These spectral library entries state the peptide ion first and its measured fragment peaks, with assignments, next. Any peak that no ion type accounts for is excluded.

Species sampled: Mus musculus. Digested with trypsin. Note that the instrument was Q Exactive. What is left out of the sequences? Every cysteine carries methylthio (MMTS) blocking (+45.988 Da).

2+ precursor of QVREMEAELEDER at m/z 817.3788
175.1193, 24 = y1
200.1403, 6 = a2
245.0771, 3 = internal ED
286.1519, 3 = y2-18
304.1620, 100 = y2
384.2354, 4 = b3
419.1882, 8 = y3
661.3196, 9 = y5
773.3550, 7 = b6
808.3720, 38 = parent-18^2+
808.8696, 51 = parent-17^2+
861.3941, 11 = y7
973.4417, 11 = b8
990.4396, 5 = y8
1086.5333, 3 = b9
1121.4760, 4 = y9
1215.5771, 6 = b10
1250.5272, 6 = y10
1312.5911, 5 = b11-18
1313.5840, 8 = b11-17
1330.5939, 47 = b11
1459.6388, 5 = b12
Conf.: 0.99

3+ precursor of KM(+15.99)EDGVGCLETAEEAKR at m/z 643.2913
175.1193, 60 = y1
215.1396, 16 = internal LE-28
243.1336, 20 = internal LE
259.0926, 17 = internal EE
312.1189, 17 = internal AEE-18
330.1298, 24 = internal AEE
367.1623, 17 = b7^2+
374.2522, 21 = y3
402.7156, 18 = y7^2+
503.2950, 37 = y4
632.3373, 68 = y5
676.2983, 15 = b6
703.3748, 63 = y6
733.3251, 53 = b7
804.4219, 100 = y7
818.3140, 17 = b8-64
882.3143, 56 = b8
915.4564, 21 = y8-18
933.4662, 61 = y8
995.3973, 19 = b9
Conf.: 0.99